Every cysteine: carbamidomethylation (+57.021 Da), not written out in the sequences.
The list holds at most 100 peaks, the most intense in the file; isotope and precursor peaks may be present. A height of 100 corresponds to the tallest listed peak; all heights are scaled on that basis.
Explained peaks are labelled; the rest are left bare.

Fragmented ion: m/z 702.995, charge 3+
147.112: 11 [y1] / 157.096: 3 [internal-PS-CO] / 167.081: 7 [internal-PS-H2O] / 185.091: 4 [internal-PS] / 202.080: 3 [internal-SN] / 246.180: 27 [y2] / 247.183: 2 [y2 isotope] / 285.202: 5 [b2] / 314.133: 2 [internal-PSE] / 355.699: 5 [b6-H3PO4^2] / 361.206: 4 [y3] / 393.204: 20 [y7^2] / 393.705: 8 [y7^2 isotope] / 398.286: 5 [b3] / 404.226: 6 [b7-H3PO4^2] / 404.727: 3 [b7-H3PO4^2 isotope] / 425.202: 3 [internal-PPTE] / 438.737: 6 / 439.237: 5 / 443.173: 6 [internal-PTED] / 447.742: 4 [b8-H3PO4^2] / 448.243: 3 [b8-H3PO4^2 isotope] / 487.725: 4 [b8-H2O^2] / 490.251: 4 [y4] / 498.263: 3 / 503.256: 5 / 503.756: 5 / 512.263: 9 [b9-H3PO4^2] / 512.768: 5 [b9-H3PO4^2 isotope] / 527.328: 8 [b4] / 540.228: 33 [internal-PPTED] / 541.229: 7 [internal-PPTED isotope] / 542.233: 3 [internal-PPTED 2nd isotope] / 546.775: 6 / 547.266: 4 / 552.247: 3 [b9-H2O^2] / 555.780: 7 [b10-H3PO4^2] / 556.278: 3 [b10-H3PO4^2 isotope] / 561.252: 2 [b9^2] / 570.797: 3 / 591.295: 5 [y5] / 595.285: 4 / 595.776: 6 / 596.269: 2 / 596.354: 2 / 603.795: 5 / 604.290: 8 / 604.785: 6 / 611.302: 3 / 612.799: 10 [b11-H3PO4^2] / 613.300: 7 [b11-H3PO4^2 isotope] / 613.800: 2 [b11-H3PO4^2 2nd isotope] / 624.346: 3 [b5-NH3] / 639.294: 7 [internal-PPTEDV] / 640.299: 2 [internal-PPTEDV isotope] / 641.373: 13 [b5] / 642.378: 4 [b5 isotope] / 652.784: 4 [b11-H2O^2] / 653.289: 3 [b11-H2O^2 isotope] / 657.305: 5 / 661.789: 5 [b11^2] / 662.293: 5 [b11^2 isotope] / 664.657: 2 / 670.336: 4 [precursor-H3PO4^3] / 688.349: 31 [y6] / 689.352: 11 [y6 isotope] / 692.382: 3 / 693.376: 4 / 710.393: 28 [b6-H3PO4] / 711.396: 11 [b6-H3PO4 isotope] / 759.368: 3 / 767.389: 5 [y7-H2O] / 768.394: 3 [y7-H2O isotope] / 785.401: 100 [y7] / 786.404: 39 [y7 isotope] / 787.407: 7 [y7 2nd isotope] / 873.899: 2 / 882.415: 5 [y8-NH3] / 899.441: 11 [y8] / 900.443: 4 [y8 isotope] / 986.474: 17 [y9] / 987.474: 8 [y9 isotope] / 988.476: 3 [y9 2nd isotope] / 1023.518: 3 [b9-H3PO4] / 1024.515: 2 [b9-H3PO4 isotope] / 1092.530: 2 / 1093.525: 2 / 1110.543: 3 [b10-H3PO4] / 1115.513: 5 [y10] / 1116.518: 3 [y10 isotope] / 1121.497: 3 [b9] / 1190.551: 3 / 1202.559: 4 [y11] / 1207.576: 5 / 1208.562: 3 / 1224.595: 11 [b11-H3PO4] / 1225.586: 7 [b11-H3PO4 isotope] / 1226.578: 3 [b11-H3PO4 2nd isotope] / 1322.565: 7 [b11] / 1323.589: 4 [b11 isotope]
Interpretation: RKLENS[+79.9663]PSESNPPTEDVK
P(correct): 99%
Modifications: phosphorylation on S6
Chemical formula: C84H140N25O36P
Bond coverage: 15 of 17
Observed mass: 2105.963 Da
Residues the ladder does not order: R1-K2, S6-P7

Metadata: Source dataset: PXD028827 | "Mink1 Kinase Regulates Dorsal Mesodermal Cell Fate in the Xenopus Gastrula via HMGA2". The sample was taken from Xenopus tropicalis. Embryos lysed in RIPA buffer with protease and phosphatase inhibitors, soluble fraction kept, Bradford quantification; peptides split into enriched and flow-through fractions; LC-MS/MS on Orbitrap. Conditions of this sample: material: whole embryo lysate, soluble fraction; genotype: mink1 crispant; treatment: Cas9 with mink1 sgRNA injection; time: stage 12. Acquisition was done on LTQ Orbitrap Elite.